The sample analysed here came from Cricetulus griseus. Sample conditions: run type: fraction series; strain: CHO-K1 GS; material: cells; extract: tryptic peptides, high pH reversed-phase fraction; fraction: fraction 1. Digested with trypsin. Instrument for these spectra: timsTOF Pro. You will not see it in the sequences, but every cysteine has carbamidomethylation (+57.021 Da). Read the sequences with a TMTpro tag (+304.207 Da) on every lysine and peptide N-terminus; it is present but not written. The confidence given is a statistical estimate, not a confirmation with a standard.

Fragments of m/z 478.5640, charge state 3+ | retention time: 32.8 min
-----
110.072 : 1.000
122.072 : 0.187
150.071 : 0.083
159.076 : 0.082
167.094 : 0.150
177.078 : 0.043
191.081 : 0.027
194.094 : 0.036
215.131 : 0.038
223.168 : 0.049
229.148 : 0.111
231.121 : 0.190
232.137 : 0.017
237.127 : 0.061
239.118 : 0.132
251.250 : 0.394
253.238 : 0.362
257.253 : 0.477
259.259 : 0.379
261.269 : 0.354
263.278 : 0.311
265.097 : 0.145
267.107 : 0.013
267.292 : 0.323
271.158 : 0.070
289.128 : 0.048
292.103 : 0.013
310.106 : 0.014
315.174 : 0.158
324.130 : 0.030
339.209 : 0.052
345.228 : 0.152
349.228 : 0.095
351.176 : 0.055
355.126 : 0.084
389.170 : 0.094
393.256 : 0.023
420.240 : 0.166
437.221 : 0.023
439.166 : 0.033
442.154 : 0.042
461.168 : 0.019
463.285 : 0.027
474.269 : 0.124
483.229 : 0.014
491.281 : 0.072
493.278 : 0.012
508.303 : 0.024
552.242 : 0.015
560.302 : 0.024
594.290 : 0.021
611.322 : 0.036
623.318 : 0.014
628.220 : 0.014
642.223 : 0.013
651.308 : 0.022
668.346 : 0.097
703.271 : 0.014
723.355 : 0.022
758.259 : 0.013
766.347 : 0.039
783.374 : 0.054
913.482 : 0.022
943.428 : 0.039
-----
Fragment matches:
232.14 y2 +GR
345.23 y3 +I
474.27 y4 +E
611.32 y5 +H
668.35 y6 +G
783.37 y7 +D
420.24 b1 +D
491.28 b2 +A
651.31 b3 +C
766.35 b4 +D
594.29 y5-NH3
463.29 a2
623.32 a3
324.13 int. GHE
110.07 imm H
Leading candidate: DACDGHEIGR
Estimated confidence: near certain
Modifications: only the fixed ones
Calculated mass: 1432.6690 Da
Error: +0.8 ppm
Order taken from the database: G9-R10